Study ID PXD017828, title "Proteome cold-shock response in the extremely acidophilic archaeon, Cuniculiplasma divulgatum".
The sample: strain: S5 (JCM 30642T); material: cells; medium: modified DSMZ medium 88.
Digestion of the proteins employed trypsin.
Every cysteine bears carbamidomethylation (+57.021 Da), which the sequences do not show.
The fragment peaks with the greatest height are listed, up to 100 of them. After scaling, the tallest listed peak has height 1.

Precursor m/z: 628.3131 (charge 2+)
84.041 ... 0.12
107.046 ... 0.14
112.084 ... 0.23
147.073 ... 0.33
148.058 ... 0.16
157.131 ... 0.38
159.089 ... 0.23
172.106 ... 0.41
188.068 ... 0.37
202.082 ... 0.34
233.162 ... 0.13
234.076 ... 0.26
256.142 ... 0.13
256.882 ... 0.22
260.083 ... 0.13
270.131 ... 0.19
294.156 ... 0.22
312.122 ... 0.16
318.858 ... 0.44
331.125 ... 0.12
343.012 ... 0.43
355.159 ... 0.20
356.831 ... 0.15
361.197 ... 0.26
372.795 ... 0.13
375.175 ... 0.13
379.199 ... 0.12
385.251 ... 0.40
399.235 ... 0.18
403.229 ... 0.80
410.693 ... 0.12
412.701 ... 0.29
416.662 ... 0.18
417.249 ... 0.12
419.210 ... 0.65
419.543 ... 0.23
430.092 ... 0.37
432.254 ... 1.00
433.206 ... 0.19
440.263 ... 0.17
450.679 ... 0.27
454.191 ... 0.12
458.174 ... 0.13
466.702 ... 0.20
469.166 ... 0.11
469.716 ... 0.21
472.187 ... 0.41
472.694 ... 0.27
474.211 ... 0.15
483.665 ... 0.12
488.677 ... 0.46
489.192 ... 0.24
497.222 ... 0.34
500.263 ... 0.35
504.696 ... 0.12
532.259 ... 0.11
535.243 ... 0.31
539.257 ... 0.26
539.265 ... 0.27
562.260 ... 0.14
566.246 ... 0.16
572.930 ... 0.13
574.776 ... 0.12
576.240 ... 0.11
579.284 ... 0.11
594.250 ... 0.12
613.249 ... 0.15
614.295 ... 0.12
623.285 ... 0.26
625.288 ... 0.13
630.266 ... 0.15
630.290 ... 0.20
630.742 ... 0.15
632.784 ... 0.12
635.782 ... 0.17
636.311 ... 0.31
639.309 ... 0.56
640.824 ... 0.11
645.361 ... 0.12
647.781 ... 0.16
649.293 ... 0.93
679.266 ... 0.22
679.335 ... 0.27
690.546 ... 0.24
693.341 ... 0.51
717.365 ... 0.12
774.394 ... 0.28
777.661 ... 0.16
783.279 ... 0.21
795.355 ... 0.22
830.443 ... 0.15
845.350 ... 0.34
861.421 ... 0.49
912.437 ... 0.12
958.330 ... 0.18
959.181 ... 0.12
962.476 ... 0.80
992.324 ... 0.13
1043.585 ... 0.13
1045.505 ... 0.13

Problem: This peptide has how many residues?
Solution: 13 residues long.

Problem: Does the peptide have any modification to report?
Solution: No, there is none to report.

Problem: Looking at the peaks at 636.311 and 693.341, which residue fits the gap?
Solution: The difference is 57.030, which corresponds to glycine (G), residue mass 57.021.

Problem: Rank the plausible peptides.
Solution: VGHTSGPGMGISR
Certainty: firm, 99%

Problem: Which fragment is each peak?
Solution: 270.13 b6(2+); 294.16 b3; 432.25 y4; 532.26 b12-H2O(2+); 539.26 b6; 636.31 b7; 693.34 b8; 717.37 y7; 774.39 y8; 861.42 y9; 962.48 y10

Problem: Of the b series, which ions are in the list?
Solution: b3, b6, b7 and b8.

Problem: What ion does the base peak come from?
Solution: It is y4 at m/z 432.254: the last 4 residues (GISR), charge 1+.